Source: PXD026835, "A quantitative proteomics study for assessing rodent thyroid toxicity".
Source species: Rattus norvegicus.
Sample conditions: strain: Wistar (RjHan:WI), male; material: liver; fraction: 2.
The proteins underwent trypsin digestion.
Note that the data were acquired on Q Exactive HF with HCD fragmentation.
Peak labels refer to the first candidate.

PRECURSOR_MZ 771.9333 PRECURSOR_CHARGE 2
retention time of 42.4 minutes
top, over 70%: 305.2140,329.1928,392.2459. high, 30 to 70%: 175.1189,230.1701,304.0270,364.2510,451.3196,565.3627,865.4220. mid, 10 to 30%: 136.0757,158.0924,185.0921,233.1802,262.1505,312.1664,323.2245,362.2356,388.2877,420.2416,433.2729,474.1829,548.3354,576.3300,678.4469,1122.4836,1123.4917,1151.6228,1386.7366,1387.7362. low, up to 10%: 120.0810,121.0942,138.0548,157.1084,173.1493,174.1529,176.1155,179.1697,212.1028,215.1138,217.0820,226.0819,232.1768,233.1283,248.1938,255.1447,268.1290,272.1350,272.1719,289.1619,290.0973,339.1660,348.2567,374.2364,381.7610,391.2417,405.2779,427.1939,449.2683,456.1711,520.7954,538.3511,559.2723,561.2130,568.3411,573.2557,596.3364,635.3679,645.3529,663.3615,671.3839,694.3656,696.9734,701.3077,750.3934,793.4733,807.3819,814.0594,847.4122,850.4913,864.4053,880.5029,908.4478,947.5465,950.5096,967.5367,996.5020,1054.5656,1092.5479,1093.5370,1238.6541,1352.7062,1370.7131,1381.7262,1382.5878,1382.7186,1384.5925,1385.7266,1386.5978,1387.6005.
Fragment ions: 451.3196 [y_1 +K(+304.21)], 565.3627 [y_2 +N], 678.4469 [y_3 +I], 793.4733 [y_4 +D], 880.5029 [y_5 +S], 967.5367 [y_6 +S], 1054.5656 [y_7 +S], 1151.6228 [y_8 +P], 392.2459 [b_1 +(+304.21)-S], 576.3300 [b_3 +PS], 663.3615 [b_4 +S], 750.3934 [b_5 +S], 865.4220 [b_6 +D], 1092.5479 [b_8 +IN], 950.5096 [y_6-17], 645.3529 [b_4-18], 847.4122 [b_6-18], 364.2510 [a_1], 548.3354 [a_3], 635.3679 [a_4], 290.0973 [internal SSD], 474.1829 [internal PSSSD], 305.2140 [whole tag]
Possible sequences:
* (+304.21)-SPSSSDINK(+304.21)	99%
Modified residues: a TMTpro tag on the N-terminus and a TMTpro tag on K9 | Molecular formula: C53[13C]14H113N13[15N]4O23 | Theoretical neutral mass: 1541.8546 Da | Mass error: -1.7 ppm | Bonds covered: 8 of 8 | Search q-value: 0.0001 | Precursor neutral mass: 1541.852 Da | Order not shown by the fragments: none